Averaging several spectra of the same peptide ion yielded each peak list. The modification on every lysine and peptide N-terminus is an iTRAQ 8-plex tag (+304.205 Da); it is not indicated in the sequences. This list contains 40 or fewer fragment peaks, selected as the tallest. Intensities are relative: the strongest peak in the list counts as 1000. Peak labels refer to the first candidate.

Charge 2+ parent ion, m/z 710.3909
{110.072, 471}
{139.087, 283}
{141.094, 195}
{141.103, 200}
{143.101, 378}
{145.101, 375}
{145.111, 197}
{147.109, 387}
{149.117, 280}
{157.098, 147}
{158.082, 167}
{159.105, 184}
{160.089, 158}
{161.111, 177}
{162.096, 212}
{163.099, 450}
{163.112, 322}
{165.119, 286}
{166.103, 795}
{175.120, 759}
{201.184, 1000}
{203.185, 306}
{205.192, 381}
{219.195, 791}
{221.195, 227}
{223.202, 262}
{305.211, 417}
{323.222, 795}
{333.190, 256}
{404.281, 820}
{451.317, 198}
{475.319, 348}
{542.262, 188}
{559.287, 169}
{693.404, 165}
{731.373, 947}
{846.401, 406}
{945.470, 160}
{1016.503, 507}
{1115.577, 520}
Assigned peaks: y1 +R = 175.120, y3 +SA = 333.190, y5 +PE = 559.287, y7 +AT = 731.373, y8 +N[+0.9840] = 846.401, y9 +V = 945.470, y10 +A = 1016.503, b1 +V = 404.281, b2 +A = 475.319, y5-NH3 = 542.262, intact tag = 305.211
Possible identities:
* VAVN[+0.9840]ATPESAR	99%
Modifications: deamidation on N4; Elemental formula: C53[13C]7H102N17[15N]O21; Explained intensity: 33%; Taxon: Escherichia coli

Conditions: Organism: Escherichia coli. The peptide ions were fragmented by HCD.